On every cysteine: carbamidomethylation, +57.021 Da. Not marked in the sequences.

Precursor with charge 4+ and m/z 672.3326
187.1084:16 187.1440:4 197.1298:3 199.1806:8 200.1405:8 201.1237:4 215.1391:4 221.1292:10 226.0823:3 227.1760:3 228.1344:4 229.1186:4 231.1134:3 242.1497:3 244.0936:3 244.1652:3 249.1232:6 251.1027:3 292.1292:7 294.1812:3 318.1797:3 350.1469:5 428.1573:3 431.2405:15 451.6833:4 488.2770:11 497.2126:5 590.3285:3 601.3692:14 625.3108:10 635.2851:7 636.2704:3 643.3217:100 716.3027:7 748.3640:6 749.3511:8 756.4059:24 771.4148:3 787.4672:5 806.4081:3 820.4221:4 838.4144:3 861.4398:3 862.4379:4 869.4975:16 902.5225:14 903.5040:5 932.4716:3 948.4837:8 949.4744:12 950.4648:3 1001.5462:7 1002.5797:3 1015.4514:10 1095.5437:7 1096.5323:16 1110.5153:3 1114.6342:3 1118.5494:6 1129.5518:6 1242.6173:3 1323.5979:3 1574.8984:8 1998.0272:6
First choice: SVENCVCILHNLSYQLIPDHFK, 0.90
Theoretical neutral mass: 2685.3043 Da
Precursor mass error: -1.1 ppm
Intensity explained: 40%
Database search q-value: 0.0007
From protein: Plakophilin-1 (pkp1a, A0AC58IN96)
Organism: Danio rerio
Fragment assignments:
187.1084 16 b2
187.1440 4 ?
197.1298 3 ?
199.1806 8 ?
200.1405 8 ?
201.1237 4 ?
215.1391 4 ?
221.1292 10 ?
226.0823 3 ?
227.1760 3 ?
228.1344 4 ?
229.1186 4 ?
231.1134 3 ?
242.1497 3 ?
244.0936 3 ?
244.1652 3 ?
249.1232 6 ?
251.1027 3 ?
292.1292 7 ?
294.1812 3 y2
318.1797 3 ?
350.1469 5 internal PDH
428.1573 3 ?
431.2405 15 y3
451.6833 4 ?
488.2770 11 ?
497.2126 5 internal PDHF
590.3285 3 ?
601.3692 14 ?
625.3108 10 y5-H2O
635.2851 7 ?
636.2704 3 ?
643.3217 100 y5
716.3027 7 ?
748.3640 6 ?
749.3511 8 ?
756.4059 24 y6
771.4148 3 ?
787.4672 5 ?
806.4081 3 ?
820.4221 4 ?
838.4144 3 ?
861.4398 3 ?
862.4379 4 ?
869.4975 16 y7
902.5225 14 ?
903.5040 5 ?
932.4716 3 ?
948.4837 8 ?
949.4744 12 ?
950.4648 3 ?
1001.5462 7 ?
1002.5797 3 ?
1015.4514 10 ?
1095.5437 7 ?
1096.5323 16 ?
1110.5153 3 ?
1114.6342 3 ?
1118.5494 6 ?
1129.5518 6 ?
1242.6173 3 ?
1323.5979 3 ?
1574.8984 8 ?
1998.0272 6 y16

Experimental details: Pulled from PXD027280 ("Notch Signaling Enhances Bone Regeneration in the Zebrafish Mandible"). The biological material was derived from Danio rerio. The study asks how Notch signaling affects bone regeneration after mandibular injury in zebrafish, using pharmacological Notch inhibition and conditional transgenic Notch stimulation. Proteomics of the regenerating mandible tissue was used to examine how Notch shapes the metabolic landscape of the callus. Conditions of this sample: material: regenerating mandible tissue. Proteins were cut into peptides with trypsin. Acquisition instrument: Q Exactive HF. Peaks come from MaxQuant's processed lists, in which most multiply charged fragments are given as 1+.